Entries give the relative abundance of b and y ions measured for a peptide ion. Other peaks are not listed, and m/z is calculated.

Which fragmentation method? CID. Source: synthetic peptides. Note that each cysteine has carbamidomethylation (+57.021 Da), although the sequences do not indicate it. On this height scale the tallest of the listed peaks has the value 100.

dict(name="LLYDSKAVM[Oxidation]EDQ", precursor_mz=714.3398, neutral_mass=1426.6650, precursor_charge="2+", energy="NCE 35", mz_array=[227.175, 262.103, 390.239, 391.146, 462.211, 505.266, 519.270, 519.724, 538.181, 583.792, 592.298, 601.256, 637.250, 641.305, 657.798, 708.287, 720.393, 791.430, 836.382, 890.498, 923.414, 1037.534, 1038.441, 1166.576, 1201.504, 1281.603], intensity_array=[10, 10, 5, 10, 3, 17, 3, 12, 78, 7, 26, 69, 24, 36, 19, 3, 5, 19, 12, 100, 21, 40, 45, 21, 31, 47], assignment=["b2", "y2", "b3", "y3", "y8(2+)", "b4", "b9(2+)", "y9(2+)", "y4", "b10(2+)", "b5", "y10(2+)", "y5", "b11(2+)", "y11(2+)", "y6", "b6", "b7", "y7", "b8", "y8", "b9", "y9", "b10", "y10", "b11"])

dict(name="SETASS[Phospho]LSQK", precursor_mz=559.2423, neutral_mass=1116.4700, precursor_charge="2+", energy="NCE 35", mz_array=[217.082, 275.171, 318.130, 362.203, 365.163, 389.167, 400.681, 451.205, 475.287, 476.199, 515.726, 642.286, 643.197, 729.318, 756.281, 800.355, 843.313, 901.403, 971.372], intensity_array=[40, 8, 18, 48, 1, 15, 4, 39, 12, 13, 50, 28, 7, 51, 10, 36, 4, 100, 12], assignment=["b2", "y2", "b3", "y3", "y6(2+)", "b4", "y7(2+)", "y8(2+)", "y4", "b5", "y9(2+)", "y5", "b6", "y6", "b7", "y7", "b8", "y8", "b9"])

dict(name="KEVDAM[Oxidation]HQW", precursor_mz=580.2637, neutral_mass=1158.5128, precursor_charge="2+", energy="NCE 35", mz_array=[205.097, 258.145, 333.156, 357.213, 414.189, 470.215, 472.240, 478.219, 543.277, 617.250, 688.287, 690.313, 803.314, 827.372, 902.383, 955.430, 1031.425], intensity_array=[2, 3, 9, 6, 10, 30, 22, 100, 4, 5, 21, 7, 13, 43, 18, 4, 18], assignment=["y1", "b2", "y2", "b3", "b7(2+)", "y3", "b4", "b8(2+)", "b5", "y4", "y5", "b6", "y6", "b7", "y7", "b8", "y8"])

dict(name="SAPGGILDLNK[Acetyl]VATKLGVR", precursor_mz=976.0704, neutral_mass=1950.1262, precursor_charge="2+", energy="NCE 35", mz_array=[331.209, 444.293, 572.388, 620.890, 639.856, 673.436, 678.404, 711.367, 734.946, 744.473, 791.488, 810.970, 819.999, 824.451, 843.541, 848.509, 889.015, 897.036, 932.554, 938.494, 1013.647, 1108.600, 1127.690, 1207.668, 1240.774, 1278.705, 1355.801, 1379.753, 1468.885, 1507.848, 1581.969, 1620.932, 1696.012, 1777.022], intensity_array=[2, 3, 3, 2, 2, 6, 1, 2, 4, 11, 2, 1, 4, 1, 9, 2, 2, 100, 4, 7, 4, 2, 10, 2, 16, 1, 14, 1, 10, 1, 1, 2, 1, 3], assignment=["y3", "y4", "y5", "y11(2+)", "b13(2+)", "y6", "y12(2+)", "b8", "y13(2+)", "y7", "y14(2+)", "b16(2+)", "y15(2+)", "b9", "y8", "y16(2+)", "b18(2+)", "y17(2+)", "y18(2+)", "b10", "y9", "b11", "y10", "b12", "y11", "b13", "y12", "b14", "y13", "b15", "y14", "b16", "y16", "b18"])

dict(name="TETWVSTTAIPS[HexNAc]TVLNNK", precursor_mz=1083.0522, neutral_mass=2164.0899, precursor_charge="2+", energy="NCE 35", mz_array=[375.199, 488.283, 518.225, 587.351, 617.293, 688.399, 704.325, 805.373, 824.444, 906.420, 968.007, 977.457, 978.510, 1090.542, 1187.594, 1259.684, 1461.780, 1548.812, 1647.880], intensity_array=[6, 15, 3, 5, 15, 6, 5, 7, 2, 9, 2, 28, 9, 100, 2, 4, 1, 7, 2], assignment=["y3", "y4", "b4", "y5", "b5", "y6", "b6", "b7", "y14(2+)", "b8", "y16(2+)", "b9", "y7", "b10", "b11", "y10", "y12", "y13", "y14"])

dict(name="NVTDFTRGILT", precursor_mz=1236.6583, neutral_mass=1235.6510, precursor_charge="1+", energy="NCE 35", mz_array=[559.356, 577.262, 660.404, 678.309, 807.472, 834.410, 891.432, 922.499, 1004.516, 1023.547, 1117.600, 1122.615], intensity_array=[3, 2, 8, 2, 100, 19, 4, 8, 13, 2, 44, 4], assignment=["y5", "b5", "y6", "b6", "y7", "b7", "b8", "y8", "b9", "y9", "b10", "y10"])

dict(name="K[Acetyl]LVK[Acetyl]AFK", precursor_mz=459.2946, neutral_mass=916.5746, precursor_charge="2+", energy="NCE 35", mz_array=[147.113, 284.197, 294.181, 312.708, 317.700, 365.218, 374.242, 383.265, 386.242, 535.324, 553.371, 624.408, 634.392, 747.476, 771.476], intensity_array=[10, 27, 11, 1, 5, 22, 11, 19, 2, 32, 8, 8, 100, 20, 26], assignment=["y1", "b2", "y2", "b5(2+)", "y5(2+)", "y3", "y6(2+)", "b3", "b6(2+)", "y4", "b4", "b5", "y5", "y6", "b6"])

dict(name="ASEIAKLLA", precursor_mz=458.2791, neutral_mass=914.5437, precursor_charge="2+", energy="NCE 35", mz_array=[159.076, 203.139, 288.119, 316.223, 357.213, 379.245, 401.203, 413.755, 422.761, 444.318, 472.240, 515.355, 600.335, 628.439, 713.419, 757.482, 826.503], intensity_array=[4, 9, 13, 9, 4, 13, 33, 100, 13, 22, 15, 44, 11, 30, 31, 14, 34], assignment=["b2", "y2", "b3", "y3", "b7(2+)", "y7(2+)", "b4", "b8(2+)", "y8(2+)", "y4", "b5", "y5", "b6", "y6", "b7", "y7", "b8"])